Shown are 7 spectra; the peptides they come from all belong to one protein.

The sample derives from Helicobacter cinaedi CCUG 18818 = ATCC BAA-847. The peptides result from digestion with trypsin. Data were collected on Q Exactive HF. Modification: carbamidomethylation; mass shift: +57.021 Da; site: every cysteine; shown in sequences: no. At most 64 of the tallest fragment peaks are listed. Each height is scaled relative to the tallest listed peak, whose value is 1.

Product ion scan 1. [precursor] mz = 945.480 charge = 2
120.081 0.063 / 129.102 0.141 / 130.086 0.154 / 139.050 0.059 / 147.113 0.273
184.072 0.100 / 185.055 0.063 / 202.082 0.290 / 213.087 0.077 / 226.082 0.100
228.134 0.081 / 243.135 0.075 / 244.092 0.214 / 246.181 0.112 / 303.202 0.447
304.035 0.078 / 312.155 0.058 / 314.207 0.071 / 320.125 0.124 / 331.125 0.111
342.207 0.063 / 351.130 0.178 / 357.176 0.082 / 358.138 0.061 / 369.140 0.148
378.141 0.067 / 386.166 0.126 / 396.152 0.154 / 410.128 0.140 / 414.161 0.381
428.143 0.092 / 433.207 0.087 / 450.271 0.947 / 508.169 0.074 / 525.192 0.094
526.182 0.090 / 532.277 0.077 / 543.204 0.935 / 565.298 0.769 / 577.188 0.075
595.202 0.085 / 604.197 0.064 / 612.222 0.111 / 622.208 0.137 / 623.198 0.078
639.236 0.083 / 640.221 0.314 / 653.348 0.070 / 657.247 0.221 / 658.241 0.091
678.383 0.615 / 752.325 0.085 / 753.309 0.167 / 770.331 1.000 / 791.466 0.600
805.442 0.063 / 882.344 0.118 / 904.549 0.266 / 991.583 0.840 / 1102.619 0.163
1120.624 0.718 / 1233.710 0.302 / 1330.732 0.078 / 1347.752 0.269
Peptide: (-17.03)-QTSNENLESLLLDFGVK
Confidence: confident, 99%
Fragment annotation:
mz,ion
147.113,y1
246.181,y2
303.202,y3
450.271,y4
565.298,y5
678.383,y6
791.466,y7
904.549,y8
991.583,y9
1120.624,y10
1233.710,y11
1347.752,y12
213.087,b2
414.161,b4
543.204,b5
657.247,b6
770.331,b7
129.102,y1-H2O
130.086,y1-NH3
1102.619,y10-H2O
1330.732,y12-NH3
396.152,b4-H2O
525.192,b5-H2O
526.182,b5-NH3
639.236,b6-H2O
640.221,b6-NH3
752.325,b7-H2O
753.309,b7-NH3
882.344,b8-NH3
386.166,a4
184.072,internal-SN-H2O
202.082,internal-SN
226.082,internal-NE-H2O
228.134,internal-NL
243.135,internal-LE
244.092,internal-NE
314.207,internal-SLL
320.125,internal-DFG
331.125,internal-SNE
357.176,internal-ENL
358.138,internal-NEN
433.207,internal-LDFG
120.081,immonium F

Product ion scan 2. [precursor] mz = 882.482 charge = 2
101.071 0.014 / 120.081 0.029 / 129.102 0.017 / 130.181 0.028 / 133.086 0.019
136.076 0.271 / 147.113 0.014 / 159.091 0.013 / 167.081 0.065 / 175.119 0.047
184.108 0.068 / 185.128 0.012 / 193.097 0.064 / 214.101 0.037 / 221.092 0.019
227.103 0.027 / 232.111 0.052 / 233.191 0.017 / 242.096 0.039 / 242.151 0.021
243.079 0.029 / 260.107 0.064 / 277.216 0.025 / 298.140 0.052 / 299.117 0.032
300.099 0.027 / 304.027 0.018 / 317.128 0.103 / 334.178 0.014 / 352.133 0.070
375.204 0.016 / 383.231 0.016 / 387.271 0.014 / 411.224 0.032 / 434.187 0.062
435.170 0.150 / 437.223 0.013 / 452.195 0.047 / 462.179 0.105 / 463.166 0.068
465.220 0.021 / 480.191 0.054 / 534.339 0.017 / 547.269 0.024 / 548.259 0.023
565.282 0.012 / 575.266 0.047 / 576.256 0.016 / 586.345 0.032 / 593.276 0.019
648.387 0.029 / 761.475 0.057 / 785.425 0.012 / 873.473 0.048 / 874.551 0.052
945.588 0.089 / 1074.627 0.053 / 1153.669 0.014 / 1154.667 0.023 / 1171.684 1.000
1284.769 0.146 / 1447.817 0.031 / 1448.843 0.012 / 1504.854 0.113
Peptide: QMGYLPEAILNFLVR
Confidence: confident, 99%
Fragment annotation:
mz,ion
175.119,y1
387.271,y3
534.339,y4
648.387,y5
761.475,y6
874.551,y7
945.588,y8
1074.627,y9
1171.684,y10
586.345,y10++
1284.769,y11
1504.854,y13
260.107,b2
317.128,b3
480.191,b4
593.276,b5
1153.669,y10-H2O
1154.667,y10-NH3
242.096,b2-H2O
243.079,b2-NH3
299.117,b3-H2O
300.099,b3-NH3
462.179,b4-H2O
463.166,b4-NH3
575.266,b5-H2O
101.071,a1
232.111,a2
452.195,a4
565.282,a5
873.473,prec-H2O++
185.128,internal-AI
193.097,internal-GY-CO
221.092,internal-GY
227.103,internal-PE
298.140,internal-PEA
334.178,internal-GYL
352.133,internal-MGY
375.204,internal-LNF
411.224,internal-LPEA
465.220,internal-MGYL
120.081,immonium F
136.076,immonium Y

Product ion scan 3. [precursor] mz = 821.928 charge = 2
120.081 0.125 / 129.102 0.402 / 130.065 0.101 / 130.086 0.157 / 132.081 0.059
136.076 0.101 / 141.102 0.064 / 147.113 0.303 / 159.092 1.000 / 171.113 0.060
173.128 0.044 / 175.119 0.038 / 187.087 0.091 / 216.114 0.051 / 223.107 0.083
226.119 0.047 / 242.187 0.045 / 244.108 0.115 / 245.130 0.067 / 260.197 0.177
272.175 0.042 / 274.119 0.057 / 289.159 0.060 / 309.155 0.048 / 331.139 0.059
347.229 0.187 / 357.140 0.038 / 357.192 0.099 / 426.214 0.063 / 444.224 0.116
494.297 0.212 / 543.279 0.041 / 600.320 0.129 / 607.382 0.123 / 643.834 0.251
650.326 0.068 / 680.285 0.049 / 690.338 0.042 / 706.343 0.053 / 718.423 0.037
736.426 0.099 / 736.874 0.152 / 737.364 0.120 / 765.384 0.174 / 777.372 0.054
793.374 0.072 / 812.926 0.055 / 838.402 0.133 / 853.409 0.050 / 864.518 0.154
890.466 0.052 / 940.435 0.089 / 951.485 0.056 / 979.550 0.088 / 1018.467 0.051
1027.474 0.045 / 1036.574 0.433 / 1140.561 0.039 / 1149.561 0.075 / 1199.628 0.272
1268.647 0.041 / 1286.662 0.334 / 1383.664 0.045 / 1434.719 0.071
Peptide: LGWSYGDKEIFSLK
Confidence: confident, 99%
Fragment annotation:
mz,ion
147.113,y1
260.197,y2
347.229,y3
494.297,y4
607.382,y5
736.426,y6
864.518,y7
979.550,y8
1036.574,y9
1199.628,y10
600.320,y10++
1286.662,y11
643.834,y11++
736.874,y12++
765.384,y13++
171.113,b2
357.192,b3
444.224,b4
1149.561,b10
1383.664,b12
129.102,y1-H2O
130.086,y1-NH3
242.187,y2-H2O
1268.647,y11-H2O
426.214,b4-H2O
1018.467,b9-H2O
812.926,prec-H2O++
216.114,internal-GW-CO
244.108,internal-GW
274.119,internal-WS
331.139,internal-GWS
120.081,immonium F
136.076,immonium Y
159.092,immonium W

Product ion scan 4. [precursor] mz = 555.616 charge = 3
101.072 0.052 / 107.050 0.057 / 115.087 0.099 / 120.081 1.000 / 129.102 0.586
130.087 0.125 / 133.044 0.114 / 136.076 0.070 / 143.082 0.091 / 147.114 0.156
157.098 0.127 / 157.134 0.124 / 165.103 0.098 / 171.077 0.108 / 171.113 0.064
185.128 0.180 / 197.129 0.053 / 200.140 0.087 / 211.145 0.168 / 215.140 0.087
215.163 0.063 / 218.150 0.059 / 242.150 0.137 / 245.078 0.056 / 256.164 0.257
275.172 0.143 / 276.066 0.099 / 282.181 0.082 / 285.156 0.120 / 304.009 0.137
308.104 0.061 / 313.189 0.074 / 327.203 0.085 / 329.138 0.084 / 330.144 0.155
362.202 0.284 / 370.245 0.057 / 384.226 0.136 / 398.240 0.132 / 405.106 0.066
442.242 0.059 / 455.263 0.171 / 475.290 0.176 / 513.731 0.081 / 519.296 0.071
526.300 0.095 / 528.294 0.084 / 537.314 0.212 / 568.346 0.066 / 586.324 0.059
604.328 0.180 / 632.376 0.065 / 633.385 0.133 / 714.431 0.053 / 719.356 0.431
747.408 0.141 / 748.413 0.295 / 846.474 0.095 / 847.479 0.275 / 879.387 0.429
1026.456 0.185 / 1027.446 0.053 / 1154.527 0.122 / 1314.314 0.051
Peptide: AAIAALGAFCDELSGAK
Confidence: confident, 99%
Fragment annotation:
mz,ion
147.114,y1
218.150,y2
275.172,y3
362.202,y4
475.290,y5
604.328,y6
719.356,y7
879.387,y8
1026.456,y9
513.731,y9++
1154.527,y11
143.082,b2
256.164,b3
327.203,b4
398.240,b5
568.346,b7
129.102,y1-H2O
130.087,y1-NH3
200.140,y2-H2O
586.324,y6-H2O
115.087,a2
370.245,a5
157.134,internal-AI-CO
171.113,internal-LG
185.128,internal-AI
242.150,internal-ALG
245.078,internal-DE
276.066,internal-CD
308.104,internal-FC
313.189,internal-AALG
405.106,internal-CDE
120.081,immonium F
133.044,immonium C(cam)

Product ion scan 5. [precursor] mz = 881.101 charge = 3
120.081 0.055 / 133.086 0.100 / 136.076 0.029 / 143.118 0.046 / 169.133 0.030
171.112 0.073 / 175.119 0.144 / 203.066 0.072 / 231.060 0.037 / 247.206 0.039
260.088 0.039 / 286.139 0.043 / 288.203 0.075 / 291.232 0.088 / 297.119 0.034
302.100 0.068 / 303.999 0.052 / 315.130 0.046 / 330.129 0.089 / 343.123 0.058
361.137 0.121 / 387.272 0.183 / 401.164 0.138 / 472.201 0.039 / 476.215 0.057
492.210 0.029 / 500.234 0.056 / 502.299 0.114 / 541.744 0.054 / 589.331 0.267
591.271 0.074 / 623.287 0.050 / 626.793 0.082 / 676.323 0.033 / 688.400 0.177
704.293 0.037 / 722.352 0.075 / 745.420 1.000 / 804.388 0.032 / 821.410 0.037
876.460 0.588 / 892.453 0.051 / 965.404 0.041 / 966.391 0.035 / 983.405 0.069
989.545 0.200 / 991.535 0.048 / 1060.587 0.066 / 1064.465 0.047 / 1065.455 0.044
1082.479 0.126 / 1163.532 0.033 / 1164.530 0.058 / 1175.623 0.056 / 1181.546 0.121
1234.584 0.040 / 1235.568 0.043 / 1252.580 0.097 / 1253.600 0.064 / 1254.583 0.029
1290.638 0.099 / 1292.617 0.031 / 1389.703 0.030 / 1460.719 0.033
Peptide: SDGTPTYNFVVAVDDALMGVSDVIR
Confidence: confident, 99%
Fragment annotation:
mz,ion
175.119,y1
288.203,y2
387.272,y3
502.299,y4
589.331,y5
688.400,y6
745.420,y7
876.460,y8
989.545,y9
1060.587,y10
1290.638,y12
1389.703,y13
203.066,b2
260.088,b3
361.137,b4
983.405,b9
1082.479,b10
1181.546,b11
1252.580,b12
343.123,b4-H2O
704.293,b7-H2O
965.404,b9-H2O
966.391,b9-NH3
1064.465,b10-H2O
1065.455,b10-NH3
1163.532,b11-H2O
1164.530,b11-NH3
1234.584,b12-H2O
1235.568,b12-NH3
143.118,internal-VA-CO
171.112,internal-VA
231.060,internal-DD
286.139,internal-AVD
302.100,internal-DDA
330.129,internal-VDD
401.164,internal-AVDD
476.215,internal-PTYN
623.287,internal-PTYNF
722.352,internal-PTYNFV
120.081,immonium F
136.076,immonium Y

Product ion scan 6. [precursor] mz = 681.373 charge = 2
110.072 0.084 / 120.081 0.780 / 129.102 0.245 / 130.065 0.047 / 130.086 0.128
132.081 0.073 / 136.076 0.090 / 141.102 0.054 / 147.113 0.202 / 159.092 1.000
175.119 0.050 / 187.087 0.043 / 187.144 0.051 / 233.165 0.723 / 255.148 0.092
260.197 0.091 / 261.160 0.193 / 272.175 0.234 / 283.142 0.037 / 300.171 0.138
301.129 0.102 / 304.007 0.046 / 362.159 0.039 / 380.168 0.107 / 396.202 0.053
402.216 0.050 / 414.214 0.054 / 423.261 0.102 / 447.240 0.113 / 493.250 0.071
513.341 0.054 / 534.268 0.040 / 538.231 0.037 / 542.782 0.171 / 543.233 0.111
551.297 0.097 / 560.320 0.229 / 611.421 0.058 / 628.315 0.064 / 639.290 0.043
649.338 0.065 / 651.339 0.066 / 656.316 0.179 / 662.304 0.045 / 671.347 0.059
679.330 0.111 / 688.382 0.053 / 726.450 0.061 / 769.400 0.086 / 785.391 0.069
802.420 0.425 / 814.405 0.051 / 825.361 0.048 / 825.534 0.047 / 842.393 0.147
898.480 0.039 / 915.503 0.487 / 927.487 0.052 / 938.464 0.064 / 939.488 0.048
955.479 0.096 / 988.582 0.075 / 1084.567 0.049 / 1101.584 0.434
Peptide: FLWLNQHYLK
Confidence: confident, 99%
Fragment annotation:
mz,ion
147.113,y1
260.197,y2
423.261,y3
688.382,y5
915.503,y7
1101.584,y8
551.297,y8++
261.160,b2
447.240,b3
560.320,b4
802.420,b6
939.488,b7
129.102,y1-H2O
130.086,y1-NH3
671.347,y5-NH3
898.480,y7-NH3
1084.567,y8-NH3
785.391,b6-NH3
233.165,a2
272.175,internal-LW-CO
300.171,internal-LW
301.129,internal-HY
380.168,internal-NQH
414.214,internal-WLN
493.250,internal-LNQH
543.233,internal-NQHY
110.072,immonium H
120.081,immonium F
136.076,immonium Y
159.092,immonium W

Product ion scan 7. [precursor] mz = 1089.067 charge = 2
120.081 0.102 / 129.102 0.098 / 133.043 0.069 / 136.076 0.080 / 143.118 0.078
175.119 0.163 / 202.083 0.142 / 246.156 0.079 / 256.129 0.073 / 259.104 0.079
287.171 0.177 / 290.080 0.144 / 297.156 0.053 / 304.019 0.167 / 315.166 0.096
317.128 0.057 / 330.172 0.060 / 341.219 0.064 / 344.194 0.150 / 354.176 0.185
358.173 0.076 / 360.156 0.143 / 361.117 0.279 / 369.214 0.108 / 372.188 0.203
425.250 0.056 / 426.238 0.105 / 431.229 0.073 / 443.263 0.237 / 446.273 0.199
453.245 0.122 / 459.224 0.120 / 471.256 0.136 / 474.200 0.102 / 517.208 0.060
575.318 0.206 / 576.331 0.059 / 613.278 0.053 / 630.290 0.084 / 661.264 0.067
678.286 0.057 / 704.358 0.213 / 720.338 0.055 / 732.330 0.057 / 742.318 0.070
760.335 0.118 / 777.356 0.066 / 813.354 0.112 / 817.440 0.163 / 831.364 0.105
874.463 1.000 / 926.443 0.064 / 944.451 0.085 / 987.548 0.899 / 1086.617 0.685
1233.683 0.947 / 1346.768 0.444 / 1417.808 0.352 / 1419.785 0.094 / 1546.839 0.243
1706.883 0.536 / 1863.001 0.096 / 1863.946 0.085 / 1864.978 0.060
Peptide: SGGIGVCEALFVLGLEESLAR
Confidence: confident, 99%
Fragment annotation:
mz,ion
175.119,y1
246.156,y2
446.273,y4
575.318,y5
704.358,y6
817.440,y7
874.463,y8
987.548,y9
1086.617,y10
1233.683,y11
1346.768,y12
1417.808,y13
1546.839,y14
1706.883,y15
202.083,b3
315.166,b4
372.188,b5
471.256,b6
760.335,b8
831.364,b9
944.451,b10
297.156,b4-H2O
354.176,b5-H2O
453.245,b6-H2O
613.278,b7-H2O
742.318,b8-H2O
813.354,b9-H2O
926.443,b10-H2O
287.171,a4
344.194,a5
443.263,a6
290.080,internal-CE
317.128,internal-GVC
361.117,internal-CEA
474.200,internal-CEAL
120.081,immonium F
133.043,immonium C(cam)

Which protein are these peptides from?
Glutamate--tRNA ligase (gltX, A0AAI8QFC2).

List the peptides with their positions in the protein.
SDGTPTYNFVVAVDDALMGVSDVIR (176-200), QMGYLPEAILNFLVR (253-267), LGWSYGDKEIFSLK (268-281), FLWLNQHYLK (304-313), QTSNENLESLLLDFGVK (314-330), AAIAALGAFCDELSGAK (379-395), SGGIGVCEALFVLGLEESLAR (431-451).

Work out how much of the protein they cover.
119 out of 460 residues (26%).